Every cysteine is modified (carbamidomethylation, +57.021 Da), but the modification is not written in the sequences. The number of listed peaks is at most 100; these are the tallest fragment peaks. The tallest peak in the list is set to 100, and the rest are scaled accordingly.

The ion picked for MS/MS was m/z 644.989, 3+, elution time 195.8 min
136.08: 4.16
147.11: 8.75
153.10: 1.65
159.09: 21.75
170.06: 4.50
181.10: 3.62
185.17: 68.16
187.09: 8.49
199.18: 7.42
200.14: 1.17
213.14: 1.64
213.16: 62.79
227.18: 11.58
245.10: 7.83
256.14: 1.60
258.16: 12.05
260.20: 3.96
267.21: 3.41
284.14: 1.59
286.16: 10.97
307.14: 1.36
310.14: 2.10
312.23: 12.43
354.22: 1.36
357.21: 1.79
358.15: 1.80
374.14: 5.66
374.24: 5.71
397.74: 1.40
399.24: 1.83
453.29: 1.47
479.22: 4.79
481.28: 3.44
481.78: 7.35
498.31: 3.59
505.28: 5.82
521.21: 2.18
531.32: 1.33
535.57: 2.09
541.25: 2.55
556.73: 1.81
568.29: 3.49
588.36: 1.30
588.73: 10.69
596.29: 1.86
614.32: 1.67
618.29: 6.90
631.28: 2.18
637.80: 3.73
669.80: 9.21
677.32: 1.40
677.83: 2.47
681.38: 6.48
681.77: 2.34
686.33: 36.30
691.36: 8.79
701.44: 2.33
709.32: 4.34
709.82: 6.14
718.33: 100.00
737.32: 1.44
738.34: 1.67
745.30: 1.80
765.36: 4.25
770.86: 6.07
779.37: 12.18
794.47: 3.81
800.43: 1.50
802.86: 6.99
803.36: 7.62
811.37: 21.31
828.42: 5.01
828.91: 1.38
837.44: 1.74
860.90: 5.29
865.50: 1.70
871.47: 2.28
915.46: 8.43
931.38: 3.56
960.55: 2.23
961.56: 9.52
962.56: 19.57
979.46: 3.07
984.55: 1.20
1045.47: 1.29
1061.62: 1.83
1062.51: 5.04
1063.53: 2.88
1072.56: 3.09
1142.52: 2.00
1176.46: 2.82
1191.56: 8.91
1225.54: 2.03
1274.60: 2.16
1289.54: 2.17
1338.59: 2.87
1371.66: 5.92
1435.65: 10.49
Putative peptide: VLVWPM(+15.99)EFSHWMNIK (high)
PTMs: oxidation on M6
Formula: C92H133N21O21S2
Theoretical neutral mass: 1931.9426 Da
Matched intensity: 72%
Cleavages seen: 13 of 14
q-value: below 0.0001
Precursor neutral mass: 1931.945 Da
Order not fixed by the main ion series: V1-L2
Matched peaks: [(147.11, "y1"), (159.09, "W immonium"), (185.17, "a2"), (213.16, "b2"), (245.10, "internal PM(+15.99)"), (256.14, "internal WP-CO"), (258.16, "internal VW-CO"), (260.20, "y2"), (284.14, "internal WP"), (286.16, "internal VW"), (312.23, "b3"), (357.21, "y3-NH3"), (374.14, "internal PM(+15.99)E"), (374.24, "y3"), (399.24, "internal LVW"), (498.31, "b4"), (505.28, "y4"), (541.25, "y12+++"), (596.29, "y9++"), (637.80, "y10-CH4SO++"), (669.80, "y10++"), (686.33, "y11-CH4SO++"), (691.36, "y5"), (709.32, "y11-H2O++"), (709.82, "y11-NH3++"), (718.33, "y11++"), (745.30, "internal PM(+15.99)EFSH"), (779.37, "y12-CH4SO++"), (802.86, "y12-NH3++"), (803.36, "y12-NH3++ 13C"), (811.37, "y12++"), (828.42, "y6"), (828.91, "y13-CH4SO++"), (860.90, "y13++"), (915.46, "y7"), (1062.51, "y8"), (1191.56, "y9"), (1274.60, "y10-CH4SO"), (1338.59, "y10"), (1371.66, "y11-CH4SO"), (1435.65, "y11")]

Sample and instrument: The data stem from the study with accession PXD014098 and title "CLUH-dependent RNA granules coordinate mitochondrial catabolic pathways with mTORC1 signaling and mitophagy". The sample material stems from Mus musculus. Experimental condition: material: primary hepatocytes; genotype: liver-specific Cluh knockout. Proteins were proteolysed with trypsin. Acquisition: HCD on Q Exactive.